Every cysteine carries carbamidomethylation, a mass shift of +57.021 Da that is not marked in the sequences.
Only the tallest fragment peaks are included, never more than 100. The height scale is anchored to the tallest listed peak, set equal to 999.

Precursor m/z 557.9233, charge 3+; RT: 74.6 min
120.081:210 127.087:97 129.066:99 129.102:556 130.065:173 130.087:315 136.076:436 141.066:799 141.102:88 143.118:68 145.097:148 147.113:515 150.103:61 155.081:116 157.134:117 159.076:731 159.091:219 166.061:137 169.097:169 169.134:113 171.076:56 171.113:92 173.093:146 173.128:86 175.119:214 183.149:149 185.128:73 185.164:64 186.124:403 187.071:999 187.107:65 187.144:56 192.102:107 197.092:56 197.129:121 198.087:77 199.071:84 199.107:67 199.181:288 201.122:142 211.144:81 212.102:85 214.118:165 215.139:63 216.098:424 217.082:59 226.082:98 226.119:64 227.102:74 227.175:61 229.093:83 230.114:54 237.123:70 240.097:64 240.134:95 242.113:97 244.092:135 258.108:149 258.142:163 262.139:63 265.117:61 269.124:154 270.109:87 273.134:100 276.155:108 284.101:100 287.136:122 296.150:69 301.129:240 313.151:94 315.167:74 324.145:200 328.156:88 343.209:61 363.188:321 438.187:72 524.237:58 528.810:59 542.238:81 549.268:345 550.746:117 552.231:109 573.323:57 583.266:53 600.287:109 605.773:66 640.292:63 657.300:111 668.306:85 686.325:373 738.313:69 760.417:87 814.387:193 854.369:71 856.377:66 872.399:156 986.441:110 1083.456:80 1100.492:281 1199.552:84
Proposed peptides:
1) ADATNVNNWHWSEK | 0.99
Formula: C73H102N22O24
Mass error: +2.6 ppm
Intensity explained: 44%
Backbone bonds with an ion: 11 of 13
Protein: Activator of Hsp90 ATPase AHSA1-like N-terminal domain-containing protein (ahsa-1, Q93168)
Position in protein: 17-30
Organism: Caenorhabditis elegans
Stretches of unproven order: A1-D2
Assignments: {"b2": 187.07, "a2": 159.08, "y1-H2O": 129.10, "y1": 147.11, "y5": 686.33, "y4": 549.27, "y3": 363.19, "y1-NH3": 130.09, "y8": 1100.49, "imm W": 159.09, "y2-H2O": 258.14, "y6": 872.40, "int(ATN-H2O)": 269.12, "b3": 258.11, "y3-H2O++": 173.09, "int(ATN)": 287.14, "y8++": 550.75, "y10++": 657.30, "b9": 986.44, "int(NNWH)": 552.23, "y9++": 600.29, "y2": 276.16, "b7-H2O": 668.31, "y9": 1199.55, "y8-NH3++": 542.24, "y8-NH3": 1083.46, "int(TNV)": 315.17, "int(NWH)": 438.19, "b3-H2O": 240.10, "a3": 230.11}

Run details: The study's record names Caenorhabditis elegans and Homo sapiens. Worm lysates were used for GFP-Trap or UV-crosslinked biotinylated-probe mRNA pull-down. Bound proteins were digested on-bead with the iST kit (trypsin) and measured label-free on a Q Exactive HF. The protease used was trypsin. Acquisition details: instrument Q Exactive HF, fragmentation HCD.